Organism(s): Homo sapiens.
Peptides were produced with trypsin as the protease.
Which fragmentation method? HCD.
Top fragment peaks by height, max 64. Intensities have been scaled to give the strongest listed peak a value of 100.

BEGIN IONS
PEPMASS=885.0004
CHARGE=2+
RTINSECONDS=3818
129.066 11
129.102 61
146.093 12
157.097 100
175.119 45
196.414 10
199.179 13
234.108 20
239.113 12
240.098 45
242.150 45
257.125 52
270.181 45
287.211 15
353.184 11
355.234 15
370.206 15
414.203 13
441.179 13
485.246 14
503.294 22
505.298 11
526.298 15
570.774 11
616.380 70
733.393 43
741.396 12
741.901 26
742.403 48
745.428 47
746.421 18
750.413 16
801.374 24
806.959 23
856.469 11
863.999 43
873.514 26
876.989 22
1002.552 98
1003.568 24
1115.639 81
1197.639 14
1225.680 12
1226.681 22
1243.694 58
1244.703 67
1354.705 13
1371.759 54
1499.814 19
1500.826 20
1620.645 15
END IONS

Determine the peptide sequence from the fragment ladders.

The precursor appears at m/z 885.0004 with charge 2+; its neutral mass is 1767.986 Da.

y ions: C-terminus first, starting mass water plus a proton (19.018):
y1 175.119: +156.101 = R
y(n) 503.294: +328.175 = an open gap
y(n) 616.380: +113.086 = L/I
y(n) 745.428: +129.048 = E
y(n) 873.514: +128.086 = K
y(n) 1002.552: +129.038 = E
y(n) 1115.639: +113.087 = L/I
y(n) 1243.694: +128.055 = Q
y(n) 1371.759: +128.065 = Q
y(n) 1499.814: +128.055 = Q
Beyond the last y ion, up to the whole peptide (MH+): 269.18 = a gap, perhaps L/I + R

b series, read from the N-terminus, starting from a proton (1.007):
b(n) 157.097: +156.090 = a gap, perhaps R, or G + V
b(n) 270.181: +113.084 = L/I
b(n) 526.298: +256.117 = a mass that would fit Q + Q

Putting the steps together: <156.090>LQQQLEKEL<328.175>R. This is not a full sequence. Read L as L or I.

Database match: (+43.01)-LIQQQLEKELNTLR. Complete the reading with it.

(+43.01)-L accounts for the 156.090 gap (calc. 156.090).
NTL accounts for the 328.175 gap (calc. 328.175).
Calculated mass 1767.984 Da; observed 1767.986 Da.

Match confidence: almost certain
Fragment ions: 175.119 (y1 +R), 503.294 (y4 +NTL), 616.380 (y5 +L), 745.428 (y6 +E), 873.514 (y7 +K), 1002.552 (y8 +E), 1115.639 (y9 +L), 1243.694 (y10 +Q), 1371.759 (y11 +Q), 1499.814 (y12 +Q), 750.413 (y12^2), 806.959 (y13^2 +I), 157.097 (b1 +(+43.01)-L), 270.181 (b2 +I), 526.298 (b4 +QQ), 741.396 (b12^2), 1225.680 (y10-18), 1226.681 (y10-17), 741.901 (y12-17^2), 129.102 (a1), 242.150 (IQ internal), 257.125 (QQ internal), 370.206 (IQQ internal), 1244.703 (y10 iso1), 1500.826 (y12 iso1)